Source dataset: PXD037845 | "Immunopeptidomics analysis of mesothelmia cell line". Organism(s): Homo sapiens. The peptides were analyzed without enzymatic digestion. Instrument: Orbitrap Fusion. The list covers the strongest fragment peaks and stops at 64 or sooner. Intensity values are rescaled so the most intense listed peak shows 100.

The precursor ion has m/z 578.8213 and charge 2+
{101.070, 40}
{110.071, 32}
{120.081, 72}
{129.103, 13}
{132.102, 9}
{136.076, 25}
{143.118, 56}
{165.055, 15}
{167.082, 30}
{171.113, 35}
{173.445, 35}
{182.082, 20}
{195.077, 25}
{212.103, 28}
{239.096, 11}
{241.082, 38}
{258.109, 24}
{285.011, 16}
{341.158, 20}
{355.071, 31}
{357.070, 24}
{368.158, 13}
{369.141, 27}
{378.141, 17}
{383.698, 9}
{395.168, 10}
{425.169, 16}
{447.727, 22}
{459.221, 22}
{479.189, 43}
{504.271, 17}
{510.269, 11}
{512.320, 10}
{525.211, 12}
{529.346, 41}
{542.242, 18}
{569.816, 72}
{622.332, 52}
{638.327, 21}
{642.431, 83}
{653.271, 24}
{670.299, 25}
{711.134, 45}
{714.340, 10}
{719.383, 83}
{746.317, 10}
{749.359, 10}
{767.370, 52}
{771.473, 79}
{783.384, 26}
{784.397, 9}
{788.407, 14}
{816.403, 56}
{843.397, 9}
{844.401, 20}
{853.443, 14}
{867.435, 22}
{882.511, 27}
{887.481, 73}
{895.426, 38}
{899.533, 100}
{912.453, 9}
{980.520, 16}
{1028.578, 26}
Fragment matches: 132.10 = y1, 529.35 = y4, 642.43 = y5, 771.47 = y6, 899.53 = y7, 1028.58 = y8, 258.11 = b2, 784.40 = b6, 912.45 = b7, 512.32 = y4-NH3, 882.51 = y7-NH3, 241.08 = b2-NH3, 368.16 = b3-H2O, 369.14 = b3-NH3, 767.37 = b6-NH3, 383.70 = b6-H2O++, 895.43 = b7-NH3, 447.73 = b7-H2O++, 504.27 = b8-H2O++, 101.07 = a1, 569.82 = p-H2O++
Matches:
1) QEQELRQLL	0.99
Modifications: none
Error: +2.8 ppm
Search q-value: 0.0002
Protein match: Histone deacetylase 7 (HDAC7, Q8WUI4)
Order not shown by the fragments: none